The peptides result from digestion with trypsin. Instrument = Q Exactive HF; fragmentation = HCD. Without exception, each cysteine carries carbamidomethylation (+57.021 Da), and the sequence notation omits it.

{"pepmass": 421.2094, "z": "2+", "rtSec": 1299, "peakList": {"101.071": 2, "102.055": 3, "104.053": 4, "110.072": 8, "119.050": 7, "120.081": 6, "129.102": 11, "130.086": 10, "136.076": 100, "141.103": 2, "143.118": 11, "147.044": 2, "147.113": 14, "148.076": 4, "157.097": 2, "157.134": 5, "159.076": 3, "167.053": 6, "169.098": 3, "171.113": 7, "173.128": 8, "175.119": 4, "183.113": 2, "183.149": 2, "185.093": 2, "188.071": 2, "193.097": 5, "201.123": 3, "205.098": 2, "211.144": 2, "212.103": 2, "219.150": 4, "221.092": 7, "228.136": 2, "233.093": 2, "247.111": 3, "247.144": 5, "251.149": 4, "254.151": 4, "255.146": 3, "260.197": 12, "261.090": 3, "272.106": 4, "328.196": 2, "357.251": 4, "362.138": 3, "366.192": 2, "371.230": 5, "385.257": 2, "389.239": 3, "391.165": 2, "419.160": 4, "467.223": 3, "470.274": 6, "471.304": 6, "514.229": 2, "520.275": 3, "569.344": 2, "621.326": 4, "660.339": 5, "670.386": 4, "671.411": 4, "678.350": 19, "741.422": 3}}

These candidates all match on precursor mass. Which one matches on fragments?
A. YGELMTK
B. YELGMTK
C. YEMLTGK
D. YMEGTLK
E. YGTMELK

E; YGTMELK. The counts of b and y ions that match are 4 for A, 2 for B, 2 for C, 3 for D and 7 for E.

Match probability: 0.99
Ions assigned: 102.055 (imm E), 104.053 (imm M), 129.102 (y1-H2O), 130.086 (y1-NH3), 136.076 (imm Y), 147.113 (y1), 159.076 (int GT), 193.097 (a2), 221.092 (b2), 233.093 (int TM), 260.197 (y2), 261.090 (int ME), 362.138 (int TME), 371.230 (y3-H2O), 389.239 (y3), 419.160 (int GTME), 520.275 (y4), 621.326 (y5), 660.339 (y6-H2O), 678.350 (y6)